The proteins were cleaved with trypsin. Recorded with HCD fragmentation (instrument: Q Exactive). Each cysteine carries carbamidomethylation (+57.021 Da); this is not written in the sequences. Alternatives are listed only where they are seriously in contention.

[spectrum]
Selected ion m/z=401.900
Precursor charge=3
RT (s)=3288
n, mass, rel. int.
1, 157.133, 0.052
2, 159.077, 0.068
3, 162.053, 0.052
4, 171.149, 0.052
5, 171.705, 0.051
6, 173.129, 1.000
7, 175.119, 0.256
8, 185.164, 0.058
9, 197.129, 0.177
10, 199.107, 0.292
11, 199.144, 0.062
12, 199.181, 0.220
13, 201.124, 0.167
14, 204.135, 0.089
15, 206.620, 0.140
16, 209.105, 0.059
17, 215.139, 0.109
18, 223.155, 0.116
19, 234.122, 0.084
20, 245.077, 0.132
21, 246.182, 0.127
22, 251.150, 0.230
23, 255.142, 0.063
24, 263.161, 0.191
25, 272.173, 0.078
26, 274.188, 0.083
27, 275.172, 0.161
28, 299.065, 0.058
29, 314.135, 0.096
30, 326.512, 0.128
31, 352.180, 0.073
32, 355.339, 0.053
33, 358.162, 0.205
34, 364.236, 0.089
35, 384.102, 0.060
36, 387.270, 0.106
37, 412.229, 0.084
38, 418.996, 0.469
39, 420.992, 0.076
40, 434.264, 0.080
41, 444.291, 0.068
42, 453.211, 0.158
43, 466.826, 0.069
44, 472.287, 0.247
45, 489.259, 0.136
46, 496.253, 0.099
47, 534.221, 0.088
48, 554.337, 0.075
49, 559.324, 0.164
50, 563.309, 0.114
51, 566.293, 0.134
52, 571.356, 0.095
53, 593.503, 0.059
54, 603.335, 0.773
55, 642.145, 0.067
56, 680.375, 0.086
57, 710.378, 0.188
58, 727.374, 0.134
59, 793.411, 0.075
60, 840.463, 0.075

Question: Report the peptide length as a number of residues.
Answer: Residues: 11.

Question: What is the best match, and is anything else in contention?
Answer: {"LIHLSDIHAGK": "99%"}

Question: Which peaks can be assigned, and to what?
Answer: 204.135 (y2); 275.172 (y3); 412.229 (y4); 206.620 (y4++); 263.161 (y5++); 727.374 (y7); 840.463 (y8); 489.259 (y9++); 326.512 (y9+++); 364.236 (b3); 199.181 (a2)